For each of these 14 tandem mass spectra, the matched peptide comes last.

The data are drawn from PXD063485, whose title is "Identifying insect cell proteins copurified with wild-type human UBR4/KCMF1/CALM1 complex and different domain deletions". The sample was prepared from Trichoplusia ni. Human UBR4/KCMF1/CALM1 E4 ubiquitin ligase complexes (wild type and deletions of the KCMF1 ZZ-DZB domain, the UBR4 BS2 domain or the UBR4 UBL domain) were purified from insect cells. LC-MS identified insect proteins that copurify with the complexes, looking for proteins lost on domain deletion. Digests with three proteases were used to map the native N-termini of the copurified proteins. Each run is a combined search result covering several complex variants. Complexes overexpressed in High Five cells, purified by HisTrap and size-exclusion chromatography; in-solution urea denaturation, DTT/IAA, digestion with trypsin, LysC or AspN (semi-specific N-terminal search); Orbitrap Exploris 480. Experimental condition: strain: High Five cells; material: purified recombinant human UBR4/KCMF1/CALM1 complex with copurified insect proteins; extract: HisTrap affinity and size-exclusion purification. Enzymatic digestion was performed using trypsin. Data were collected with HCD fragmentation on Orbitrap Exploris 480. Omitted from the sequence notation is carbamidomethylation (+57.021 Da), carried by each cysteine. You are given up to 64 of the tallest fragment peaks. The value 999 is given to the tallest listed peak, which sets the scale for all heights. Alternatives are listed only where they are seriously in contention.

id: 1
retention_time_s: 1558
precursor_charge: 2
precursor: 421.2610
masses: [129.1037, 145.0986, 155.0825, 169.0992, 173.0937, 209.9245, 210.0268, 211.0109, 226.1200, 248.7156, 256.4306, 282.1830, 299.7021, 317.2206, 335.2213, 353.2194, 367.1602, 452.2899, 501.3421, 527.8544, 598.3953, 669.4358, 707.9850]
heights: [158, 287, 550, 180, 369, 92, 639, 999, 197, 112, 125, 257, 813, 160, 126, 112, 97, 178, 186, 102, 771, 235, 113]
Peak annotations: 317.22 is y3; 501.34 is y5; 598.40 is y6; 299.70 is y6++; 669.44 is y7; 335.22 is y7++; 173.09 is b2; 129.10 is y1-H2O; 155.08 is b2-H2O; 226.12 is b3-H2O; 145.10 is a2; 169.10 is AP internal; 282.18 is PAL internal; 353.22 is APAL internal; 452.29 is PALVA internal
Candidate: ATAPALVAK (99%)
Explained intensity: 67% | Bonds covered: 4 of 8 | Source protein: LOW QUALITY PROTEIN: baculoviral IAP repeat-containing protein 6-like (LOC113492500, A0A7E5VBV7) | Order not fixed by the main ion series: A1-T2, A5-L6, V7-K9

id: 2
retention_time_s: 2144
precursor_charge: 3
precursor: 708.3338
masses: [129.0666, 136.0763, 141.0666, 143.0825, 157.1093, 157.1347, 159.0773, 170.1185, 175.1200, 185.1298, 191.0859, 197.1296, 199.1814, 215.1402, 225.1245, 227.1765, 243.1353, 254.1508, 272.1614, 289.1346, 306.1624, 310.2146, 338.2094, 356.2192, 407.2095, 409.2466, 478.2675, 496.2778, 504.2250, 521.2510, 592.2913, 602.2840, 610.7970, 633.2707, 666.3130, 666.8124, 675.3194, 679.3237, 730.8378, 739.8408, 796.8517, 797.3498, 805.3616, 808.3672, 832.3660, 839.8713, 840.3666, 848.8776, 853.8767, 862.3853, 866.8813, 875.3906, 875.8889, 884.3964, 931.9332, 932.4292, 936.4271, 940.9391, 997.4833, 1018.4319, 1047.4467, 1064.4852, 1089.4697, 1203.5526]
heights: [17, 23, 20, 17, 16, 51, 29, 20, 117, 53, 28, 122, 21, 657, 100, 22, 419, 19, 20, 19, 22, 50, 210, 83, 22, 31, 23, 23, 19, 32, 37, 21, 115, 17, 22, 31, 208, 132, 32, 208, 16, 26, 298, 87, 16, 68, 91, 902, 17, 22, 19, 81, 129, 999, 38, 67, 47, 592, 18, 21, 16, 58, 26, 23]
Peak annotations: 175.12 is y1; 306.16 is y2; 407.21 is y3; 521.25 is y4; 592.29 is y5; 679.32 is y6; 808.37 is y7; 936.43 is y8; 1064.49 is y9; 610.80 is y10++; 675.32 is y11++; 739.84 is y12++; 805.36 is y13++; 848.88 is y14++; 884.40 is y15++; 940.94 is y16++; 997.48 is y17++; 243.14 is b2; 356.22 is b3; 157.11 is y1-H2O; 289.13 is y2-NH3; 504.23 is y4-NH3; 1203.55 is y10-NH3; 602.28 is y10-NH3++; 666.31 is y11-H2O++; 666.81 is y11-NH3++; 730.84 is y12-H2O++; 796.85 is y13-NH3++; 839.87 is y14-H2O++; 840.37 is y14-NH3++; 875.39 is y15-H2O++; 875.89 is y15-NH3++; 931.93 is y16-H2O++; 932.43 is y16-NH3++; 225.12 is b2-H2O; 338.21 is b3-H2O; 409.25 is b4-H2O; 496.28 is b5-H2O; 215.14 is a2; 141.07 is AS-H2O internal; 157.13 is LA-CO internal; 159.08 is AS internal; 185.13 is LA internal; 199.18 is LL-CO internal; 227.18 is LL internal; 254.15 is LAS-H2O internal; 272.16 is LAS internal; 797.35 is y13-NH3++ isotope
Candidate: ELLASMEERQQESANTMR (99%)
Explained intensity: 93% | Bonds covered: 17 of 17 | Source protein: Kinesin-like protein KIF20B isoform X1 (LOC113499871, A0A7E5W7P1) | Order not fixed by the main ion series: none

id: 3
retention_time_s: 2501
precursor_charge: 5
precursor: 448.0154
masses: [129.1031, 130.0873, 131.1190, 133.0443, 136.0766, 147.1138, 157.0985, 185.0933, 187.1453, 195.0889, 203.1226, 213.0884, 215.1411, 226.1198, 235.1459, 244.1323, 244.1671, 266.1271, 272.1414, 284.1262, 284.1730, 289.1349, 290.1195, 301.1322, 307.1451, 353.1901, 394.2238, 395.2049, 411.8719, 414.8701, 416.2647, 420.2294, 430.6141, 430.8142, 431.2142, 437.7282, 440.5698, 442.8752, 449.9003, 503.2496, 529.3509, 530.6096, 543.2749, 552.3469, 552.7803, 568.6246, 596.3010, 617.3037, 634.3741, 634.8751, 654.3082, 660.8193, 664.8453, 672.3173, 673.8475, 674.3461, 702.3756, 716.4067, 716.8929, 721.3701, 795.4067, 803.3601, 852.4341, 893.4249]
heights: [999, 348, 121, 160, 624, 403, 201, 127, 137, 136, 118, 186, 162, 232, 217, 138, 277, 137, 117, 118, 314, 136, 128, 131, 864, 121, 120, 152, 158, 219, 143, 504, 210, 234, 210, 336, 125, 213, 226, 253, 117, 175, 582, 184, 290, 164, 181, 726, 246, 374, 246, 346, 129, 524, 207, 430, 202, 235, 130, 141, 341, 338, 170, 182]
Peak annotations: 147.11 is y1; 284.17 is y2; 543.27 is y4; 272.14 is y4++; 672.32 is y5; 803.36 is y6; 430.61 is y18^5; 185.09 is b2; 660.82 is b12++; 129.10 is y1-H2O; 130.09 is y1-NH3; 394.22 is y3-H2O; 395.20 is y3-NH3; 654.31 is y5-H2O; 157.10 is a2; 284.13 is PAD internal; 430.81 is y18^5 isotope
Candidate: SPDKPADLHMVEIMEMQHK (90%)
Explained intensity: 33% | Bonds covered: 8 of 18 | Source protein: T-complex protein 1 subunit zeta (LOC113496326, A0A7E5VT10) | Order not fixed by the main ion series: D3-E12, M16-Q17

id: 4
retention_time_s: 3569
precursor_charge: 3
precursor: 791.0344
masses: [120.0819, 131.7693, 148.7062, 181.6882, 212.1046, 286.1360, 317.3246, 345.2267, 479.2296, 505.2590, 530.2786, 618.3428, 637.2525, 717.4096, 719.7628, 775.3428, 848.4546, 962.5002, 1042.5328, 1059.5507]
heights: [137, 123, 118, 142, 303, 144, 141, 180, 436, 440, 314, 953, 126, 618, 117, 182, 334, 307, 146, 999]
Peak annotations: 345.23 is y3; 505.26 is y4; 618.34 is y5; 717.41 is y6; 848.45 is y7; 962.50 is y8; 1059.55 is y9; 530.28 is y9++; 1042.53 is y9-NH3; 637.25 is b6-H2O; 212.10 is PN internal; 120.08 is Imm-F
Candidate: MSGFTMEVINSDPNMVICGIR (90%)
Explained intensity: 78% | Bonds covered: 7 of 20 | Source protein: Protein purity of essence (LOC113494523, A0A7E5VK81) | Order not fixed by the main ion series: M1-D12, G19-R21

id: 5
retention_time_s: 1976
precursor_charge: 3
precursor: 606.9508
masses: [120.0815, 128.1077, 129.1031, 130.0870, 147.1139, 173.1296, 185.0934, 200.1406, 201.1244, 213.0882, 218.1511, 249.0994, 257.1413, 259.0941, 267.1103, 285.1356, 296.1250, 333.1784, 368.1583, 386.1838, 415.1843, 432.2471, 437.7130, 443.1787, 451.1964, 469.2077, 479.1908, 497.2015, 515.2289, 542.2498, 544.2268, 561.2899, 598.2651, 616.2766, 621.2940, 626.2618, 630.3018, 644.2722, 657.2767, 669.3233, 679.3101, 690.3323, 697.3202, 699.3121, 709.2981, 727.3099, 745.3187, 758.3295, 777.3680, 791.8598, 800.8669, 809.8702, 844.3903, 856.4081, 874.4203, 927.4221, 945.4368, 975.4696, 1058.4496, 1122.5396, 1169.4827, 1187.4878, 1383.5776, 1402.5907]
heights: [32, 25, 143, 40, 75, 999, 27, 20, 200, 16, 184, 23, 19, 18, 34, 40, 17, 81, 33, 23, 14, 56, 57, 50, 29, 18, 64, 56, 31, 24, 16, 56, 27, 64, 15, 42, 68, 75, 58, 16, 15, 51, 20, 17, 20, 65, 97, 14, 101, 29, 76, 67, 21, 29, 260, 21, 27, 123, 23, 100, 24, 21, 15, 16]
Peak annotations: 147.11 is y1; 218.15 is y2; 333.18 is y3; 432.25 is y4; 561.29 is y5; 690.33 is y6; 777.37 is y7; 874.42 is y8; 437.71 is y8++; 975.47 is y9; 1122.54 is y10; 630.30 is y11++; 809.87 is y14++; 201.12 is b2; 697.32 is b6; 844.39 is b7; 945.44 is b8; 129.10 is y1-H2O; 130.09 is y1-NH3; 200.14 is y2-H2O; 856.41 is y8-H2O; 621.29 is y11-H2O++; 800.87 is y14-H2O++; 542.25 is b5-H2O; 679.31 is b6-H2O; 927.42 is b8-H2O; 173.13 is a2; 669.32 is a6; 185.09 is PS internal; 249.10 is EH-H2O internal; 257.14 is HF-CO internal; 259.09 is EE internal; 267.11 is EH internal; 285.14 is HF internal; 368.16 is TEH internal; 386.18 is HFT internal; 415.18 is TPSE internal; 443.18 is PSEE internal; 497.20 is ETEH internal; 515.23 is TEHF internal; 657.28 is PSEEVD internal; 120.08 is Imm-F
Candidate: SLETEHFTPSEEVDAK (99%)
Explained intensity: 82% | Bonds covered: 12 of 15 | Source protein: ARF GTPase-activating protein GIT2 (LOC113504452, A0A7E5WQB4) | Order not fixed by the main ion series: S1-L2, E3-E5

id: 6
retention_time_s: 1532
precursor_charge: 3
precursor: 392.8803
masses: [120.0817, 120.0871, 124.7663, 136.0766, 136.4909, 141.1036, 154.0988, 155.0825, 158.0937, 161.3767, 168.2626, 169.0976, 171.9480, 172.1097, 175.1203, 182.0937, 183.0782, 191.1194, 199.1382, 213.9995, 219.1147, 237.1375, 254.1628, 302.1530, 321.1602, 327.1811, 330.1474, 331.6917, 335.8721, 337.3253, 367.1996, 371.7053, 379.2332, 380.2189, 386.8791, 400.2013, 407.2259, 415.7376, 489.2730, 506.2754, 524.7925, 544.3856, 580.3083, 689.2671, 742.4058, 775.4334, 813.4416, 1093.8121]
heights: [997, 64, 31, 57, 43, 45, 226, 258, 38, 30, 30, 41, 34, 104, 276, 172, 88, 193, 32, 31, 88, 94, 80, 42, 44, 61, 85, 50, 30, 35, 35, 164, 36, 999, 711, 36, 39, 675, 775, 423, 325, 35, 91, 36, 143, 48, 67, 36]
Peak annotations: 175.12 is y1; 506.28 is y4; 331.69 is y5++; 380.22 is y6++; 415.74 is y7++; 489.27 is y8++; 524.79 is y9++; 158.09 is y1-NH3; 321.16 is y2-NH3; 742.41 is y6-NH3; 371.71 is y6-NH3++; 813.44 is y7-NH3; 407.23 is y7-NH3++; 182.09 is b2-H2O; 183.08 is b2-NH3; 330.15 is b3-NH3; 400.20 is b4-H2O; 327.18 is b6-H2O++; 172.11 is a2; 386.88 is p-H2O+++; 141.10 is AP-CO internal; 169.10 is AP internal; 191.12 is AF-CO internal; 219.11 is AF internal; 254.16 is PR internal; 120.08 is Imm-F; 136.08 is Imm-Y
Candidate: QAFAPRPAYR (99%)
Explained intensity: 84% | Bonds covered: 7 of 9 | Source protein: Ras GTPase-activating protein-binding protein 2 (LOC113493164, A0A7E5VES6) | Order not fixed by the main ion series: P7-Y9

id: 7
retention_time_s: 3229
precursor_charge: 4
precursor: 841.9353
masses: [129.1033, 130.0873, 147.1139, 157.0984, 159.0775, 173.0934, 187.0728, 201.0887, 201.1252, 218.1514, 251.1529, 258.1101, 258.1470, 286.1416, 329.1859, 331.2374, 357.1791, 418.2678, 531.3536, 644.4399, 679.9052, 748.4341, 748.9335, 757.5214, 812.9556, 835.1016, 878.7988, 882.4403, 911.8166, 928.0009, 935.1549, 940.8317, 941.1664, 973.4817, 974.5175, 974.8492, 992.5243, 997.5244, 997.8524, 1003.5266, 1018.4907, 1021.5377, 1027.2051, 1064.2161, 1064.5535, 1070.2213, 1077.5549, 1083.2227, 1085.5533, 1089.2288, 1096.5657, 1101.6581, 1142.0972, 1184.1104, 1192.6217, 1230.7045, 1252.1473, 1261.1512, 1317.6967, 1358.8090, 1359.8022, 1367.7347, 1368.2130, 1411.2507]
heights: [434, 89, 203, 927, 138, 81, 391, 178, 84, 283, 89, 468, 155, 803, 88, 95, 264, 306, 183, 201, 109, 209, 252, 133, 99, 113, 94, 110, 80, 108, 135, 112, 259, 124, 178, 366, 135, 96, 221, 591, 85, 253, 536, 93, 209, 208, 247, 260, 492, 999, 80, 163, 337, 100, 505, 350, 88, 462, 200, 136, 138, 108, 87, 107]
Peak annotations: 147.11 is y1; 218.15 is y2; 331.24 is y3; 418.27 is y4; 531.35 is y5; 644.44 is y6; 757.52 is y7; 1101.66 is y10; 1230.70 is y11; 1358.81 is y12; 679.91 is y12++; 748.43 is y13++; 812.96 is y14++; 928.00 is y16++; 992.52 is y17++; 1085.55 is y19++; 1142.10 is y20++; 1192.62 is y21++; 1261.15 is y22++; 1317.70 is y23++; 878.80 is y23+++; 911.82 is y24+++; 940.83 is y25+++; 974.52 is y26+++; 1003.53 is y27+++; 1027.21 is y28+++; 1070.22 is y29+++; 1089.23 is y30+++; 157.10 is b2; 286.14 is b3; 357.18 is b4; 130.09 is y1-NH3; 201.13 is y2-NH3; 1184.11 is y21-NH3++; 1252.15 is y22-H2O++; 1064.55 is b11-H2O; 129.10 is a2; 258.15 is a3; 329.19 is a4; 159.08 is AS internal; 173.09 is EA-CO internal; 187.07 is GE internal; 201.09 is EA internal; 251.15 is LH internal; 258.11 is GEA internal; 748.93 is y13++ isotope; 941.17 is y25+++ isotope; 974.85 is y26+++ isotope; 1359.80 is y12 isotope
Candidate: VGEASTSVLHTIGEETEEHKETQDILLSLAK (99%)
Explained intensity: 86% | Bonds covered: 26 of 30 | Source protein: Talin-1 isoform X1 (LOC113499982, A0A7E5W6Y1) | Order not fixed by the main ion series: G13-E14, T16-E17, T22-D24

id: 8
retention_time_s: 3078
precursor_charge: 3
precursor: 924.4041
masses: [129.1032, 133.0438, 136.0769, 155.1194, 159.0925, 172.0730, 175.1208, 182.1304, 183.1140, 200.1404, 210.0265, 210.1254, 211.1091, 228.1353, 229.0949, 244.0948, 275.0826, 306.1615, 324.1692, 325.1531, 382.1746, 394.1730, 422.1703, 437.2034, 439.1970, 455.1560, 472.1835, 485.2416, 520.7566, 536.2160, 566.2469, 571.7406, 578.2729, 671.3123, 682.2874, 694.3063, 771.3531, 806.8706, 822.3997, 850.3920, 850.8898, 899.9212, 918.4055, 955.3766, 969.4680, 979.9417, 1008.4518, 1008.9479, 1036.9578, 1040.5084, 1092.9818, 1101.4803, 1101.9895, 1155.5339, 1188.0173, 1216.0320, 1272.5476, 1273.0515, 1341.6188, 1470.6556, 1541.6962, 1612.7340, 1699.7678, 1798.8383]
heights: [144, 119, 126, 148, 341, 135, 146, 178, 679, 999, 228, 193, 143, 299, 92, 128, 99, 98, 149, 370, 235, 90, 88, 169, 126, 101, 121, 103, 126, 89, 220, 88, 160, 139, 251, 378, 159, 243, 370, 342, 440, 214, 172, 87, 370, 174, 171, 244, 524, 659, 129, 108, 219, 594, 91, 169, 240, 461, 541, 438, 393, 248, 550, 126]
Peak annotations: 175.12 is y1; 306.16 is y2; 437.20 is y3; 566.25 is y4; 694.31 is y5; 822.40 is y6; 969.47 is y7; 485.24 is y7++; 1040.51 is y8; 520.76 is y8++; 1155.53 is y9; 578.27 is y9++; 1341.62 is y10; 671.31 is y10++; 1470.66 is y11; 1541.70 is y12; 771.35 is y12++; 1612.73 is y13; 806.87 is y13++; 1699.77 is y14; 850.39 is y14++; 1798.84 is y15; 899.92 is y15++; 979.94 is y16++; 1008.45 is y17++; 1036.96 is y18++; 1101.48 is y19++; 1272.55 is y23++; 228.14 is b2; 210.13 is b2-H2O; 211.11 is b2-NH3; 324.17 is b3-H2O; 325.15 is b3-NH3; 382.17 is b4-NH3; 439.20 is b5-NH3; 682.29 is b7-NH3; 955.38 is b10-H2O; 200.14 is a2; 918.41 is p-H2O+++; 172.07 is NG internal; 229.09 is NGG internal; 244.09 is NE internal; 275.08 is GGC internal; 133.04 is Imm-C(cam); 159.09 is Imm-W; 850.89 is y14++ isotope; 1008.95 is y17++ isotope; 1101.99 is y19++ isotope; 1273.05 is y23++ isotope
Candidate: QVNGGNEGGCVSAAEWDAFKQEMMR (99%)
Explained intensity: 84% | Bonds covered: 20 of 24 | Source protein: Protein enabled (LOC113505047, A0A7E5WRE6) | Order not fixed by the main ion series: Q1-V2, N3-N6

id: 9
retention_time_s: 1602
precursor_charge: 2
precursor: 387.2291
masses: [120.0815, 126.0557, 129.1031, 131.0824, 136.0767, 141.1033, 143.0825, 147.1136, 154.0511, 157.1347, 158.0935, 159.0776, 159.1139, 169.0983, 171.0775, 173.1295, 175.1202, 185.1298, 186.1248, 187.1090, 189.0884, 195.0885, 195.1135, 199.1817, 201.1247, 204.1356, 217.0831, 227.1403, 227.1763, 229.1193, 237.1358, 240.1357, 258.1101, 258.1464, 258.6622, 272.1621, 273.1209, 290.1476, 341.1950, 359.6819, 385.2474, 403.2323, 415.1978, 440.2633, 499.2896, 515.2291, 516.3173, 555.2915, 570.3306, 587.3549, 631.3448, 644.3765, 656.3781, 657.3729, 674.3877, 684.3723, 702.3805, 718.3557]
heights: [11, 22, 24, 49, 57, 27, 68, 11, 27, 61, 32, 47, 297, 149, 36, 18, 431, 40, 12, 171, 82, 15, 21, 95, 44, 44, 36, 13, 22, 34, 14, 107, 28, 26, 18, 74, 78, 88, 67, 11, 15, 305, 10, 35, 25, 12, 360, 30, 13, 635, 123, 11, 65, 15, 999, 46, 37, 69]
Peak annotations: 175.12 is y1; 290.15 is y2; 403.23 is y3; 516.32 is y4; 258.66 is y4++; 587.35 is y5; 674.39 is y6; 187.11 is b2; 258.15 is b3; 158.09 is y1-NH3; 273.12 is y2-NH3; 499.29 is y4-NH3; 570.33 is y5-NH3; 656.38 is y6-H2O; 169.10 is b2-H2O; 240.14 is b3-H2O; 159.11 is a2; 131.08 is SA-CO internal; 157.13 is AL-CO internal; 159.08 is SA internal; 185.13 is AL internal; 199.18 is LI-CO internal; 201.12 is ID-CO internal; 227.18 is LI internal; 229.12 is ID internal; 272.16 is SAL internal; 385.25 is SALI internal
Candidate: VSALIDR (99%)
Explained intensity: 81% | Bonds covered: 6 of 6 | Source protein: Eukaryotic translation initiation factor 3 subunit C (LOC113503061, A0A7E5WK01) | Order not fixed by the main ion series: none

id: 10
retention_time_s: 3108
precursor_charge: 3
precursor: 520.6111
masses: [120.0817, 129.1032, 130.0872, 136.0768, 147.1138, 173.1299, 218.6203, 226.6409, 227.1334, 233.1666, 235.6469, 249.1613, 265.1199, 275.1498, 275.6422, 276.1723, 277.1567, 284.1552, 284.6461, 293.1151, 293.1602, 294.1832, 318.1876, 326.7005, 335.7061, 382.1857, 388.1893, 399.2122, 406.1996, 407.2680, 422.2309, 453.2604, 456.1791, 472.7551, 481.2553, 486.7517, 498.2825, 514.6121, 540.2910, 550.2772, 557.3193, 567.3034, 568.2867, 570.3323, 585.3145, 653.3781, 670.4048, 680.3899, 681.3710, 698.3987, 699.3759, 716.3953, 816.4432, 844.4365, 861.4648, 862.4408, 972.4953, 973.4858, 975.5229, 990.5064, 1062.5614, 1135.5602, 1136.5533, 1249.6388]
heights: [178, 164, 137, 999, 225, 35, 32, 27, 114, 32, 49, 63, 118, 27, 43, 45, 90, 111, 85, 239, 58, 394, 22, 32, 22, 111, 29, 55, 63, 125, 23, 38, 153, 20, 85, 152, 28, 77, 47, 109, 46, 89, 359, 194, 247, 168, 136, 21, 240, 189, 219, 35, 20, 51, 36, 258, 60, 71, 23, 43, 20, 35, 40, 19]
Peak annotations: 147.11 is y1; 294.18 is y2; 407.27 is y3; 570.33 is y4; 699.38 is y5; 862.44 is y6; 975.52 is y7; 1062.56 is y8; 716.40 is y11++; 399.21 is b3; 498.28 is b4; 585.31 is b5; 293.16 is b5++; 698.40 is b6; 861.46 is b7; 990.51 is b8; 129.10 is y1-H2O; 130.09 is y1-NH3; 276.17 is y2-H2O; 277.16 is y2-NH3; 382.19 is b3-NH3; 481.26 is b4-NH3; 567.30 is b5-H2O; 568.29 is b5-NH3; 284.16 is b5-H2O++; 284.65 is b5-NH3++; 680.39 is b6-H2O; 681.37 is b6-NH3; 844.44 is b7-NH3; 422.23 is b7-H2O++; 972.50 is b8-H2O; 973.49 is b8-NH3; 486.75 is b8-H2O++; 1135.56 is b9-H2O; 1136.55 is b9-NH3; 1249.64 is b10-NH3; 557.32 is a5; 670.40 is a6; 514.61 is p-H2O+++; 265.12 is YE-CO internal; 293.12 is YE internal; 388.19 is IYE-H2O internal; 406.20 is IYE internal; 456.18 is YEY internal; 120.08 is Imm-F; 136.08 is Imm-Y
Candidate: QNRVSIYEYLFK (99%)
Explained intensity: 87% | Bonds covered: 10 of 11 | Source protein: 40S ribosomal protein S10 (LOC113508227, A0A7E5X3M5) | Order not fixed by the main ion series: N2-R3

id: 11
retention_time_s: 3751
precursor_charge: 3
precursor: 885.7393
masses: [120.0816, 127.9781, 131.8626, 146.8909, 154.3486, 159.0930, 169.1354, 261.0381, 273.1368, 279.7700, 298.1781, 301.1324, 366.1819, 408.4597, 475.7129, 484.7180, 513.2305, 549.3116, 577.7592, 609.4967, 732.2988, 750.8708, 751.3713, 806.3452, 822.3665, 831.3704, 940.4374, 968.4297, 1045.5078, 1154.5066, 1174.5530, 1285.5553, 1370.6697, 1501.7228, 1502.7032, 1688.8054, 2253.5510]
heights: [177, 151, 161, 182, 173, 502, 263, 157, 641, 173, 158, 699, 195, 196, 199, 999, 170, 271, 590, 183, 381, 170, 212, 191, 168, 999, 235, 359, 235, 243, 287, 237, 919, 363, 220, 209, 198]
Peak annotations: 549.31 is y5; 751.37 is y7; 1045.51 is y9; 1174.55 is y10; 1370.67 is y12; 1501.72 is y13; 301.13 is b2; 732.30 is b6; 831.37 is b7; 968.43 is b8; 484.72 is b8++; 1154.51 is b9; 577.76 is b9++; 1285.56 is b10; 475.71 is b8-H2O++; 273.14 is a2; 940.44 is a8; 120.08 is Imm-F; 159.09 is Imm-W
Candidate: HYTSQDVHWMPVEFFSDMSLAK (90%)
Explained intensity: 72% | Bonds covered: 10 of 21 | Source protein: non-specific protein-tyrosine kinase (LOC113495033, A0A7E5VM51) | Order not fixed by the main ion series: H1-Y2, T3-D6, P11-V12, S16-D17, M18-K22

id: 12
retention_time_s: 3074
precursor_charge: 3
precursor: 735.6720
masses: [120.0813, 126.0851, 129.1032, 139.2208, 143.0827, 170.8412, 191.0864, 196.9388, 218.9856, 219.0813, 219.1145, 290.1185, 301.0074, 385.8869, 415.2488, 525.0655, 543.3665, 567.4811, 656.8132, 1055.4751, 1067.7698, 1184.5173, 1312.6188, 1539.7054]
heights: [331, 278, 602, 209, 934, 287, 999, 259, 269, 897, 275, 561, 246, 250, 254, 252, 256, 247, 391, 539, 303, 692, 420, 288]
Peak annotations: 1055.48 is y9; 1184.52 is y10; 1312.62 is y11; 656.81 is y11++; 219.08 is b2; 290.12 is b3; 191.09 is a2; 219.11 is AF internal; 120.08 is Imm-F
Candidate: SMAFIDDIKEGTEDDLYSR (90%)
Explained intensity: 51% | Bonds covered: 5 of 18 | Source protein: Non-lysosomal glucosylceramidase (LOC113497787, A0A7E5VY89) | Order not fixed by the main ion series: S1-M2, F4-I8, G11-R19

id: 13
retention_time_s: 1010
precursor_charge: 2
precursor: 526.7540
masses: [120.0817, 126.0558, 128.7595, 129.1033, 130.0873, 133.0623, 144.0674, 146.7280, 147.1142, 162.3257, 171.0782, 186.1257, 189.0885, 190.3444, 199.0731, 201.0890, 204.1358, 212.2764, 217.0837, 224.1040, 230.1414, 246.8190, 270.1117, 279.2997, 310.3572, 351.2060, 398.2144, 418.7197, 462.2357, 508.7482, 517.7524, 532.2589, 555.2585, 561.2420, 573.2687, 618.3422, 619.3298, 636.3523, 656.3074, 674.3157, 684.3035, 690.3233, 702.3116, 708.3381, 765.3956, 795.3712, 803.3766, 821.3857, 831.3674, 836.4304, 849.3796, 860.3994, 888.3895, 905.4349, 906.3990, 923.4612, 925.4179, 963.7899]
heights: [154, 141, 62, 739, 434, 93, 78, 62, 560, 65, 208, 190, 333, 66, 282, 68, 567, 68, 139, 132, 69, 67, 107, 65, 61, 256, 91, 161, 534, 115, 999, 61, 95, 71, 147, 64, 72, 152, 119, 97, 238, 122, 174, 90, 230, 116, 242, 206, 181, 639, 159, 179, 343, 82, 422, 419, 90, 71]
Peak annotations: 147.11 is y1; 204.14 is y2; 351.21 is y3; 636.35 is y5; 765.40 is y6; 836.43 is y7; 418.72 is y7++; 923.46 is y8; 462.24 is y8++; 217.08 is b2; 573.27 is b5; 702.31 is b6; 849.38 is b7; 906.40 is b8; 129.10 is y1-H2O; 130.09 is y1-NH3; 186.13 is y2-H2O; 618.34 is y5-H2O; 619.33 is y5-NH3; 199.07 is b2-H2O; 270.11 is b3-H2O; 555.26 is b5-H2O; 684.30 is b6-H2O; 831.37 is b7-H2O; 888.39 is b8-H2O; 189.09 is a2; 674.32 is a6; 821.39 is a7; 517.75 is p-H2O++; 201.09 is AE internal; 120.08 is Imm-F
Candidate: ESAEREFGK (99%)
Explained intensity: 77% | Bonds covered: 8 of 8 | Source protein: Protein PRRC2C-like (LOC113493000, A0A7E5VE28) | Order not fixed by the main ion series: none

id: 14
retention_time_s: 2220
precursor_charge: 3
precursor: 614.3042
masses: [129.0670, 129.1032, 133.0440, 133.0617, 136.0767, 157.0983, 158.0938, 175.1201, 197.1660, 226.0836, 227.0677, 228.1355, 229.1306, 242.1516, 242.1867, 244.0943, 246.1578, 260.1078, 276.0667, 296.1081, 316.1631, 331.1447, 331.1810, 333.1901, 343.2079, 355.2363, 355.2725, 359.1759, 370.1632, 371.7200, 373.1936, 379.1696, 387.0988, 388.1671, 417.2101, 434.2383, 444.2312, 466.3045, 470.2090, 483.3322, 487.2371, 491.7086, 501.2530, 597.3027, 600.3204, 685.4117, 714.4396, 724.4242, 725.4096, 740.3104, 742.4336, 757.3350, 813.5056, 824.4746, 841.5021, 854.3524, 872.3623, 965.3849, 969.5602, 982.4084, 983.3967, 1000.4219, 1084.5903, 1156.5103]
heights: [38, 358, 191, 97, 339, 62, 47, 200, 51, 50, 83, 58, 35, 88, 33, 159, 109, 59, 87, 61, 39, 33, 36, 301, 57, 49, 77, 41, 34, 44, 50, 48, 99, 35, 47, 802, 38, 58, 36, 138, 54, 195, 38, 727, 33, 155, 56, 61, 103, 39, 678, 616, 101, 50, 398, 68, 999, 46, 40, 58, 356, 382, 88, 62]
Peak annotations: 175.12 is y1; 246.16 is y2; 333.19 is y3; 434.24 is y4; 597.30 is y5; 757.34 is y6; 379.17 is y6++; 872.36 is y7; 1000.42 is y8; 1156.51 is y10; 242.19 is b2; 355.27 is b3; 483.33 is b4; 685.41 is b6; 343.21 is b6++; 742.43 is b7; 371.72 is b7++; 841.50 is b8; 969.56 is b9; 1084.59 is b10; 158.09 is y1-NH3; 229.13 is y2-NH3; 316.16 is y3-NH3; 417.21 is y4-NH3; 740.31 is y6-NH3; 370.16 is y6-H2O++; 854.35 is y7-H2O; 982.41 is y8-H2O; 983.40 is y8-NH3; 491.71 is y8-H2O++; 466.30 is b4-NH3; 724.42 is b7-H2O; 725.41 is b7-NH3; 824.47 is b8-NH3; 714.44 is a7; 813.51 is a8; 129.07 is AG internal; 129.10 is GV-CO internal; 157.10 is GV internal; 228.14 is VQ internal; 242.15 is LQ internal; 244.09 is QD internal; 260.11 is QM internal; 276.07 is DC internal; 331.14 is QMA internal; 355.24 is LLQ internal; 359.18 is MAGV internal; 373.19 is LQM internal; 388.17 is QMAG internal; 444.23 is LQMA internal; 133.04 is Imm-C(cam); 136.08 is Imm-Y
Candidate: KLLQMAGVQDCYTSAR (99%)
Explained intensity: 93% | Bonds covered: 13 of 15 | Source protein: Small ribosomal subunit protein uS5 (LOC113507345, A0A7E5WYR8) | Order not fixed by the main ion series: K1-L2, M5-A6